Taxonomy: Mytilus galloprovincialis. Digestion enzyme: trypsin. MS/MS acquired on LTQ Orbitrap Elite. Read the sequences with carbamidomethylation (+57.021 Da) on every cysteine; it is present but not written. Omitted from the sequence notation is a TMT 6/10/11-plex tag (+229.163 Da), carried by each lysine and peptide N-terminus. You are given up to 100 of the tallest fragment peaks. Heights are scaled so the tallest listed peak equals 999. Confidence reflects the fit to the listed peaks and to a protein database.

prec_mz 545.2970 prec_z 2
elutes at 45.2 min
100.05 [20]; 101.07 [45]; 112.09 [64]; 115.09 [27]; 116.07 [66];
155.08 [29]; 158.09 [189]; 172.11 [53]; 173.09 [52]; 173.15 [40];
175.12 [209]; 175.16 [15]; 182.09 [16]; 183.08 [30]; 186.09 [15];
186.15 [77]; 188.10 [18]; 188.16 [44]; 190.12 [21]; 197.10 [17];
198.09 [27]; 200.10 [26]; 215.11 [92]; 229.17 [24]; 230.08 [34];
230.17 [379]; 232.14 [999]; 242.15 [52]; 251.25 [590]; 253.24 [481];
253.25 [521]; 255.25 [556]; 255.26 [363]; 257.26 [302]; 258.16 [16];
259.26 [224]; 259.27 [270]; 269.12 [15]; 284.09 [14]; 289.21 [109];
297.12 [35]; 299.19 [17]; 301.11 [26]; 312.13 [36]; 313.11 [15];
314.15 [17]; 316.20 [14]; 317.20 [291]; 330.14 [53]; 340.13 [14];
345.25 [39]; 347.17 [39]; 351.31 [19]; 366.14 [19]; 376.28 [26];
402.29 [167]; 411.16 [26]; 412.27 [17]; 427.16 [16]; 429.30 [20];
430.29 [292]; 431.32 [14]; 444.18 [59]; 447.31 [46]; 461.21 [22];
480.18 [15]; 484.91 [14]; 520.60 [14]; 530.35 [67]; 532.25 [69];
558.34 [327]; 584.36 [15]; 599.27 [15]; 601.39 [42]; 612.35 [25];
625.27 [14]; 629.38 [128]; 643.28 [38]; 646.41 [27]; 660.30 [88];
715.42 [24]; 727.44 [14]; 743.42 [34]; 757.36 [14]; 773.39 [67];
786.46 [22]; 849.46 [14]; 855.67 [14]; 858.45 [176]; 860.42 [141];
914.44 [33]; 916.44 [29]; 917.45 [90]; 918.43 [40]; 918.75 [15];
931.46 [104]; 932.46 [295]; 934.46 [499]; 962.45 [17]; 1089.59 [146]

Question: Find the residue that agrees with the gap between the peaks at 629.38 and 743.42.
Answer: Spacing 114.04 -> asparagine (N), residue mass 114.04.

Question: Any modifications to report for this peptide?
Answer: No, nothing to report.

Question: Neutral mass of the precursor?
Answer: 1088.579 Da; that is (m/z − 1.00728) times 2.

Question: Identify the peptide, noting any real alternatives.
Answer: SIQANDGR (0.99)

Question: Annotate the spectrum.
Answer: y1 = 175.12; y2 = 232.14; y3 = 347.17; y4 = 461.21; y5 = 532.25; y6 = 660.30; y7 = 773.39; b1 = 317.20; b2 = 430.29; b3 = 558.34; b4 = 629.38; b5 = 743.42; b6 = 858.45; y1-17 = 158.09; y2-17 = 215.11; y3-17 = 330.14; y4-17 = 444.18; y6-17 = 643.28; b2-18 = 412.27; b4-17 = 612.35; a1 = 289.21; a2 = 402.29; a3 = 530.35; a4 = 601.39; parent = 1089.59; int AND = 301.11; int QAN = 314.15; imm(Q) = 101.07; imm(R-17) = 112.09; cleaved tag = 230.17

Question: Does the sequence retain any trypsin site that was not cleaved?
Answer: Missed cleavages: none.

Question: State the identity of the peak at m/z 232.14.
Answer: Identity of m/z 232.14: y2 - the last 2 residues (GR), charge 1+.

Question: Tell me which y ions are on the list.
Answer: y1, y2, y3, y4, y5, y6 and y7.